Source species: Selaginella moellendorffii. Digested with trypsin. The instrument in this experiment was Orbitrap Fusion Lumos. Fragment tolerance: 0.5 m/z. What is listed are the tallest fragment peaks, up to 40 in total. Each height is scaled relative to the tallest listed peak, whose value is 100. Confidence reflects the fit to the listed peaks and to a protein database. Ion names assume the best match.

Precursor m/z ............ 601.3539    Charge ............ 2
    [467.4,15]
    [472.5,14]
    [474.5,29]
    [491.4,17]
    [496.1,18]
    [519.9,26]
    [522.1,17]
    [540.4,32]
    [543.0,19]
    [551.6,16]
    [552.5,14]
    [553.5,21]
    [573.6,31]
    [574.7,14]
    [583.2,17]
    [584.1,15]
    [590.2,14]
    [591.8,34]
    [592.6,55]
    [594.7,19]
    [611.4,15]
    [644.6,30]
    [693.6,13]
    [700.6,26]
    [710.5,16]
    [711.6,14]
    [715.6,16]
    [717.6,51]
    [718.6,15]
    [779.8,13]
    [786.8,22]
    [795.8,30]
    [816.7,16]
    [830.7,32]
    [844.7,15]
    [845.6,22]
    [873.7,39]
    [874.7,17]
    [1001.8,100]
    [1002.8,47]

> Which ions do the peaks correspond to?
491.4: y4, 717.6: y6 +IL, 816.7: y7 +V, 873.7: y8 +G, 1001.8: y10 +GA, 700.6: y6-NH3, 467.4: b6-H2O, 693.6: b8-H2O, 592.6: precursor-H2O++, 718.6: y6 isotope, 874.7: y8 isotope, 1002.8: y10 isotope

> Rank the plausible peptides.
TVGAGVILNVMK
Assignment confidence: 99%

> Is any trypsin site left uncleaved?
No site was missed.

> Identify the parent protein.
Elongation factor Tu (SELMODRAFT_236411, D8T8L9), residues 394 to 405 (other genes whose proteins hold it: 1).

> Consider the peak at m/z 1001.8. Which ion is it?
The signal at m/z 1001.8 corresponds to y10, namely the last 10 residues (GAGVILNVMK), charge 1+.

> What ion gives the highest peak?
Ion: y10. m/z: 1001.8. Corresponds to the last 10 residues (GAGVILNVMK), charge 1+.